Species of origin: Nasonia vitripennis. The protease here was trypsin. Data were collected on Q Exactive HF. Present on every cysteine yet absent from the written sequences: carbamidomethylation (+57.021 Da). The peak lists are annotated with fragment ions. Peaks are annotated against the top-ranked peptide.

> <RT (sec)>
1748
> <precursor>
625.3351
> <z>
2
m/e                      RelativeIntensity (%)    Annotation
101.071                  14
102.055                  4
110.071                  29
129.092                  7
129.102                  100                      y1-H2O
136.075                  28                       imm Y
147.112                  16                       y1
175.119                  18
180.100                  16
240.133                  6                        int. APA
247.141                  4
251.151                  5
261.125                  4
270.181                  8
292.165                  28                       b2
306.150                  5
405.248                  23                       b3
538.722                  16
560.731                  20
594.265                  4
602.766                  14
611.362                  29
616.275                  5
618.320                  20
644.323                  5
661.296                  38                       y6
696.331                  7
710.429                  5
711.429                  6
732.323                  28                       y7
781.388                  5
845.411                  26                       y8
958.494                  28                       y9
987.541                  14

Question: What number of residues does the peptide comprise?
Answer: Length: 11 residues.

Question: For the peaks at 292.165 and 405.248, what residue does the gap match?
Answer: The match is leucine or isoleucine (L/I): gap 113.083, residue mass 113.084.

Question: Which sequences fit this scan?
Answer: YKIIAPAACDK
Confidence: 0.99